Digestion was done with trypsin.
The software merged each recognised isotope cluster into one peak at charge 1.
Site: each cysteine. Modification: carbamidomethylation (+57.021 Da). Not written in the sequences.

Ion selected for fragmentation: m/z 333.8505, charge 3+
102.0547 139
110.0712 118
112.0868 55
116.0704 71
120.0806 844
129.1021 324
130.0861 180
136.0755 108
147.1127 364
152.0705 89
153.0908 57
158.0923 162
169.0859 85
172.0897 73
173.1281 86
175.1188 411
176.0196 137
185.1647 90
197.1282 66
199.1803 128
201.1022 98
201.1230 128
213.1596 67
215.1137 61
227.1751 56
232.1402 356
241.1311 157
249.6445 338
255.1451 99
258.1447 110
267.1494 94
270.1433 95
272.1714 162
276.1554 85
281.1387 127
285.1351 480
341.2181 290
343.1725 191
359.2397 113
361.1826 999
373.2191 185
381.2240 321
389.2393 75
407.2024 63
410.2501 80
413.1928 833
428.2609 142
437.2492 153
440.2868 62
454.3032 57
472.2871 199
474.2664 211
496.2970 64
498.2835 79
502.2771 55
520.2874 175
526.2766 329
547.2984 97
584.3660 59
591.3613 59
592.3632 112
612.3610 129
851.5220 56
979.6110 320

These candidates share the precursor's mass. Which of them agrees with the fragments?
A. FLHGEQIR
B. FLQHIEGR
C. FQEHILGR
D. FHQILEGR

Candidate D.

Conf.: 0.99
Interpreted peaks: 102.0547 Imm-E | 110.0712 Imm-H | 112.0868 Imm-R-NH3 | 120.0806 Imm-F | 158.0923 y1-NH3 | 172.0897 y3-H2O 2+ | 175.1188 y1 | 199.1803 internal IL-CO | 215.1137 y2-NH3 | 227.1751 internal IL | 232.1402 y2 | 285.1351 b2 | 343.1725 y3-H2O | 361.1826 y3 | 413.1928 b3 | 474.2664 y4 | 498.2835 a4 | 526.2766 b4